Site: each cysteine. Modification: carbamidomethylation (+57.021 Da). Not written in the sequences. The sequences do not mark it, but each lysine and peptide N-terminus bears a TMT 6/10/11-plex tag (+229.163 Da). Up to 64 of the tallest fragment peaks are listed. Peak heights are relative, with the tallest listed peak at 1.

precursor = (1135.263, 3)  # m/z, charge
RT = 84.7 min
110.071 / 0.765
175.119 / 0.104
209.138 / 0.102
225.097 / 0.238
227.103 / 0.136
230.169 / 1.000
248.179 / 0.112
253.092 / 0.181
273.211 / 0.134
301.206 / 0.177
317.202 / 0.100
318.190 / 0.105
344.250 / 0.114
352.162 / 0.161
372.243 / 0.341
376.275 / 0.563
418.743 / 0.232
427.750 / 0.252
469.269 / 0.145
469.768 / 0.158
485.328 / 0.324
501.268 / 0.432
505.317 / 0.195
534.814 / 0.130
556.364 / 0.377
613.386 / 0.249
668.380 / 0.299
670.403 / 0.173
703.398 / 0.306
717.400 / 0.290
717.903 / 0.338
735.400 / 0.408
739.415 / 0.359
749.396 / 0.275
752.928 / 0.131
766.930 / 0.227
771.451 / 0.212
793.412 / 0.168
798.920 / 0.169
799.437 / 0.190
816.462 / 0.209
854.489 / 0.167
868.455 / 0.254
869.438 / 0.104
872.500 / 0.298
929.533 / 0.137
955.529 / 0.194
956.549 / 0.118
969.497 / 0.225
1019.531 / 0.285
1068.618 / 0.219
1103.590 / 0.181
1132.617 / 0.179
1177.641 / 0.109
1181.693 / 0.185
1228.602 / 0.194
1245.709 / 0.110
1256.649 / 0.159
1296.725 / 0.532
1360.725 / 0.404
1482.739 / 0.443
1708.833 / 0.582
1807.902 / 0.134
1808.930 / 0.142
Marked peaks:
230.169	intact tag
110.071	imm. H
1708.833	y13
376.275	y1
1296.725	b12-CH4SO
1482.739	y11
1360.725	b12
556.364	b4
739.415	y4
372.243	b2
485.328	b3
668.380	y3
872.500	b8
1019.531	b9
749.396	b13 2+
868.455	y5
613.386	b5
225.097	int(DH-CO)
969.497	y6
1068.618	b10-CH4SO
771.451	b7
505.317	y2
955.529	b9-CH4SO
253.092	int(DH)
1132.617	b10
301.206	b1
670.403	b6
798.920	b14 2+
854.489	b8-H2O
352.162	int(DHV)
1256.649	y9
227.103	int(PE)
1807.902	y14
273.211	a1
344.250	a2
1245.709	b11
First choice: AALAGGTTM(ox)IIDHVVPEPESSLTEAYEK
Confidence in the match: 99%
Also possible: none
Formula: C144[13C]8H245N33[15N]2O50S | Theoretical neutral mass: 3402.7634 Da | Bond coverage: 23 of 27 | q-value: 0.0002 | Measured neutral mass: 3402.767 Da

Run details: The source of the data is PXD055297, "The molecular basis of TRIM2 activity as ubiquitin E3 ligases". Species listed for the study: Homo sapiens and Mus musculus. Sample conditions: method: TMT isobaric labelling, high pH reversed-phase fractionation, nanoLC-MS/MS DDA; fraction: fraction 3. Proteolysis was carried out with trypsin. Dissociation method: HCD.